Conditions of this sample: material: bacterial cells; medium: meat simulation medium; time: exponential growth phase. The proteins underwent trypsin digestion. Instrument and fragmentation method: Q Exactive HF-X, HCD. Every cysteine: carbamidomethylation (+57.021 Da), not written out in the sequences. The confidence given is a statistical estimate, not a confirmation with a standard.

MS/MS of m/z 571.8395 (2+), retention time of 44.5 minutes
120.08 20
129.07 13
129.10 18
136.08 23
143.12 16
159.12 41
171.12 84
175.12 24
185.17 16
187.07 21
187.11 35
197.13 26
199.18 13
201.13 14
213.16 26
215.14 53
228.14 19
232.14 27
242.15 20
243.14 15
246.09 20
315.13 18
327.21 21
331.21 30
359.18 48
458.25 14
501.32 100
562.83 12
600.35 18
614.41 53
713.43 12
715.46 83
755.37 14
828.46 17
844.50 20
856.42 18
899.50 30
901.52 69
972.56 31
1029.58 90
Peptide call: IGAGETLGIVGR [99%]
Backbone bonds with an ion: 10 of 11 | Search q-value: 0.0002 | Residues the ladder does not order: G8-I9
Identified fragments: 175.12 is y1+, 232.14 is y2+, 331.21 is y3+, 501.32 is y5+, 614.41 is y6+, 715.46 is y7+, 844.50 is y8+, 901.52 is y9+, 972.56 is y10+, 1029.58 is y11+, 171.12 is b2+, 242.15 is b3+, 143.12 is a2+, 562.83 is parent-H2O++, 129.07 is int GA, 185.17 is int IV-CO, 187.07 is int GE, 197.13 is int TL-H2O, 213.16 is int IV, 215.14 is int TL, 315.13 is int GAGE, 327.21 is int GIVG